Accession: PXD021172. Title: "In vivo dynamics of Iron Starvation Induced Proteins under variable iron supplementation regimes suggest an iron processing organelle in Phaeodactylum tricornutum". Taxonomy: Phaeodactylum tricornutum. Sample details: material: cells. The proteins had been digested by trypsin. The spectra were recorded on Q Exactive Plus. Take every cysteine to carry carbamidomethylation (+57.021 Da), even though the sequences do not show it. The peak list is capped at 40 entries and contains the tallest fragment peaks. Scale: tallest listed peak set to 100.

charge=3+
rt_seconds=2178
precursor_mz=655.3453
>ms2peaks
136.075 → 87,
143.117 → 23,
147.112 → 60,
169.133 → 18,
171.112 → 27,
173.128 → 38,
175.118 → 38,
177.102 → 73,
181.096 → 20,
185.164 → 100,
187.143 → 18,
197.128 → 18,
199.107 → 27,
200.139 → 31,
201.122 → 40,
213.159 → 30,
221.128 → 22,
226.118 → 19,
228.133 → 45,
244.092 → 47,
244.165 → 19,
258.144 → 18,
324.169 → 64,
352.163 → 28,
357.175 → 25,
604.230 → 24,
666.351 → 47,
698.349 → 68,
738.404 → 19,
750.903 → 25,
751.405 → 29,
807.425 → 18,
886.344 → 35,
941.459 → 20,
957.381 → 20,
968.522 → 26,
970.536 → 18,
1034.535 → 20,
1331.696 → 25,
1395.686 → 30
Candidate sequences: {"IVQDLPTYAVERPTSM[Oxidation]K": "90%"}
Modified residues: oxidation on M16 | Formula: C86H142N22O28S | Calculated mass: 1963.0085 Da | Precursor mass error: +2.9 ppm | Backbone bonds with an ion: 4 of 16 | From protein: Uncharacterized protein (PHATRDRAFT_47491, B7G3J3) | Location: 143-159 | Observed mass: 1963.014 Da | Residues whose order the peaks leave open: I1-V2, Q3-L5, P6-Y8, A9-M16
Assigned peaks: imm Y at 136.08 | y1 at 147.11 | a2 at 185.16 | b2 at 213.16 | int QDL at 357.18 | y12-CH4SO^2+ at 666.35 | y12^2+ at 698.35 | y9 at 1034.54 | y12-CH4SO at 1331.70 | y12 at 1395.69